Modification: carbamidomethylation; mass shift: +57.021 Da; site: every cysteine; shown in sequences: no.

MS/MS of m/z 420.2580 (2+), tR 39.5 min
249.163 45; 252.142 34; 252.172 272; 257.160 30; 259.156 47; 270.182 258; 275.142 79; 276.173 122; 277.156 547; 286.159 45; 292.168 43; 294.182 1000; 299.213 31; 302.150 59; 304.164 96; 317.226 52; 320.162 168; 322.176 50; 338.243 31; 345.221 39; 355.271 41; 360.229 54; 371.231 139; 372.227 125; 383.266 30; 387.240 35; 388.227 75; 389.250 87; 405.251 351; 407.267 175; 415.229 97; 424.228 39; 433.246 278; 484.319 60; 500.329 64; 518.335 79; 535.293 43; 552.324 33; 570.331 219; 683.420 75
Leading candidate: YLVGLFK (moderate, 70%) or none of these (very weak, 30%)
Precursor neutral mass: 838.501 Da
Fragment matches: y2+ 294.182, y3+ 407.267, b2+ 277.156, b4+ 433.246, y2-H2O+ 276.173, b4-H2O+ 415.229, a2+ 249.163, a4+ 405.251, internal LVG 270.182, internal LVGL 383.266

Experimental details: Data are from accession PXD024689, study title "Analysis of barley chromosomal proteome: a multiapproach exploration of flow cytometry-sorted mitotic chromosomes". The sample derives from Hordeum vulgare. Sample conditions: strain: Morex. enzyme=trypsin. For these measurements the instrument was maXis.